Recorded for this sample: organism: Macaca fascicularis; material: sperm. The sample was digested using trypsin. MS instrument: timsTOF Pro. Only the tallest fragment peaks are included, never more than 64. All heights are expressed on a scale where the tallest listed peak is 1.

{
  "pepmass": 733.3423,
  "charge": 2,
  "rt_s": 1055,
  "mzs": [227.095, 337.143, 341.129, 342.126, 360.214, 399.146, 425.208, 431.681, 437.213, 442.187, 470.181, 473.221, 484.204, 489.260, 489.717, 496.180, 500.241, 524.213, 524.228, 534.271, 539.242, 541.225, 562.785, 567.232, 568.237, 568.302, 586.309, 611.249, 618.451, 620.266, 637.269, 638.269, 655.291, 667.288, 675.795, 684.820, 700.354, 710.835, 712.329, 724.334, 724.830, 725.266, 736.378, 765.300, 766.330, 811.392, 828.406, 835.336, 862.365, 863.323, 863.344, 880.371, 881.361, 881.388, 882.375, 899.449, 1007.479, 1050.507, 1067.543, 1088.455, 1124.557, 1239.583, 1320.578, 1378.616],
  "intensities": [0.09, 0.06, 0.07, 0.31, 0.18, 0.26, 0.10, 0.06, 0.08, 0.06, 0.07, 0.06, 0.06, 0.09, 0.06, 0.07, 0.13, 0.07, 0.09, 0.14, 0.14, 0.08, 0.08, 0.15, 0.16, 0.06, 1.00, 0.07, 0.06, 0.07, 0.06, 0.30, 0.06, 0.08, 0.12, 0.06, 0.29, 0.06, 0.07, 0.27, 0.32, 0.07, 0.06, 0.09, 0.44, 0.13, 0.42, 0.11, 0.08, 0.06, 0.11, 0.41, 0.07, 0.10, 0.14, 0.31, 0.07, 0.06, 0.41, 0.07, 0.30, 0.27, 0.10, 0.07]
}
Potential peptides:
  PEDGPAAQNPENVK [99%]
PTMs: none
Error: -9.8 ppm
Intensity explained: 68%
Observed mass: 1464.670 Da
Termini: one end was not made by the enzyme
Order not fixed by the main ion series: P5-A6, E11-K14
Fragment annotation: 342.126 b3, 399.146 b4, 489.260 y4, 534.271 y10 2+, 539.242 a6, 562.785 y11 2+, 567.232 b6, 568.302 y5-H2O, 586.309 y5, 620.266 b7-H2O, 638.269 b7, 684.820 y13 2+, 700.354 y6, 724.334 precursor-H2O 2+, 724.830 precursor-NH3 2+, 766.330 b8, 811.392 y7-NH3, 828.406 y7, 862.365 b9-H2O, 863.344 b9-NH3, 880.371 b9, 899.449 y8, 1050.507 y10-NH3, 1067.543 y10, 1088.455 b11-H2O, 1124.557 y11, 1239.583 y12